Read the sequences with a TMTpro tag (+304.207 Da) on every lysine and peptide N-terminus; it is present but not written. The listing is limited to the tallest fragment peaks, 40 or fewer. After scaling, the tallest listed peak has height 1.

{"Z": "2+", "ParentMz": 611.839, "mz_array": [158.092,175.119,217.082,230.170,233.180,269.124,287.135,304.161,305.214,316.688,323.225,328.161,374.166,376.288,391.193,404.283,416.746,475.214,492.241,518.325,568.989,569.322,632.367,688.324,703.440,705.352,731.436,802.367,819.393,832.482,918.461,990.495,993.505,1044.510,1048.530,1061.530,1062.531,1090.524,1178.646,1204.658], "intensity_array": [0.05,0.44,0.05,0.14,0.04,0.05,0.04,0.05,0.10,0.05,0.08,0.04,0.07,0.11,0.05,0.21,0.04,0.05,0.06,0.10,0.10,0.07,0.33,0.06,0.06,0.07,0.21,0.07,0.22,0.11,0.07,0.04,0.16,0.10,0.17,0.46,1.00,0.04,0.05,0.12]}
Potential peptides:
  VNNVTSER (confident, 99%)
Modifications: only the fixed ones | Intensity explained: 48% | Bonds covered: 7 of 7 | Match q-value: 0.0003 | Taxon: Mus musculus
Explained peaks: 175.119 is y1; 632.367 is b3; 819.393 is y7; 404.283 is b1; 731.436 is b4; 832.482 is b5; 376.288 is a1; 518.325 is b2; 305.214 is intact tag; 802.367 is y7-NH3; 705.352 is y6; 374.166 is y3-NH3; 688.324 is y6-NH3; 492.241 is y4; 703.440 is a4; 475.214 is y4-NH3; 158.092 is y1-NH3; 391.193 is y3; 217.082 is int SE; 304.161 is y2; 287.135 is y2-NH3; 328.161 is int NNV

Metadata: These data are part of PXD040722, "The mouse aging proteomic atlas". Source organism: Mus musculus. The sample: strain: C57BL/6J; genotype: wild type; mixed in run: ages 6, 15, 24 and 30 months. Cleaved with trypsin. Tandem mass spectra were obtained on Orbitrap Fusion Lumos.